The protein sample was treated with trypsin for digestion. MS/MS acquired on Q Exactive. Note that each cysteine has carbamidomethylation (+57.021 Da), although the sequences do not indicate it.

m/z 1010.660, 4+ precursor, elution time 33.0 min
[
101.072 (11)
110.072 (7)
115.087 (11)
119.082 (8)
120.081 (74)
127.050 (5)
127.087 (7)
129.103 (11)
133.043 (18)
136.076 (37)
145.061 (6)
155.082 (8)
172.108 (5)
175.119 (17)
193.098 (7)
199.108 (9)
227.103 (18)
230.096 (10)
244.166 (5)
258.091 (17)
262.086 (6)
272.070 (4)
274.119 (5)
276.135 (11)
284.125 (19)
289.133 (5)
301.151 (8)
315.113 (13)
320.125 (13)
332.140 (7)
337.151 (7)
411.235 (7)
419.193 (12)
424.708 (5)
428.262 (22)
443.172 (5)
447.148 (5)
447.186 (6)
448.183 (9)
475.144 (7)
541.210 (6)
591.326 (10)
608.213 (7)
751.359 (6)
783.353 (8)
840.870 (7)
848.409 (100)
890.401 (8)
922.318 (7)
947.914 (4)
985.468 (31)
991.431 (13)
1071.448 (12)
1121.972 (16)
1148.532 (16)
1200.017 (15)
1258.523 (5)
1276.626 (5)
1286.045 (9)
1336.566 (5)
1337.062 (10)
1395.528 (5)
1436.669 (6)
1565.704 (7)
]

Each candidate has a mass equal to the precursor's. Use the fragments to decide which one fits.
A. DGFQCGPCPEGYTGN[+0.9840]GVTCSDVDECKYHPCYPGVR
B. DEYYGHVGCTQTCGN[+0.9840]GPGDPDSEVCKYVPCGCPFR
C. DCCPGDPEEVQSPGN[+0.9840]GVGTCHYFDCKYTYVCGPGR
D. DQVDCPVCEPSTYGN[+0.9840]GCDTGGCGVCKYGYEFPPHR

(A)
A count of matched b and y ions gives 25 for A, 3 for B, 1 for C and 1 for D.

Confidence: probable, 95%
Fragment assignments: 101.07 (immonium Q); 110.07 (immonium H); 120.08 (immonium F); 127.09 (int(GP-CO)); 133.04 (immonium C(cam)); 136.08 (immonium Y); 145.06 (a2+); 155.08 (int(GP)); 175.12 (y1+); 199.11 (int(PE-CO)); 227.10 (int(PE)); 230.10 (int(PC-CO)); 258.09 (int(PC)); 262.09 (int(TC)); 276.14 (int(FQ)); 284.13 (int(PEG)); 289.13 (int(CK)); 315.11 (int(CGP)); 320.13 (b3+); 411.24 (y4-NH3+); 424.71 (y7++); 428.26 (y4+); 443.17 (int(QCGP)); 447.19 (int(PEGY)); 448.18 (b4+); 475.14 (int(CGPC)); 541.21 (int(PCPEG)); 591.33 (y5+); 608.21 (b5+); 751.36 (y6+); 783.35 (y12++); 840.87 (y13++); 848.41 (y7+); 890.40 (y14++); 922.32 (b8+); 947.91 (y15++); 985.47 (y8+); 991.43 (y16++); 1071.45 (y17++); 1121.97 (y18++); 1148.53 (y9+); 1200.02 (y20++); 1276.63 (y10+); 1286.05 (y22++); 1336.57 (y23++); 1337.06 (y23++ M+1); 1436.67 (y11+); 1565.70 (y12+)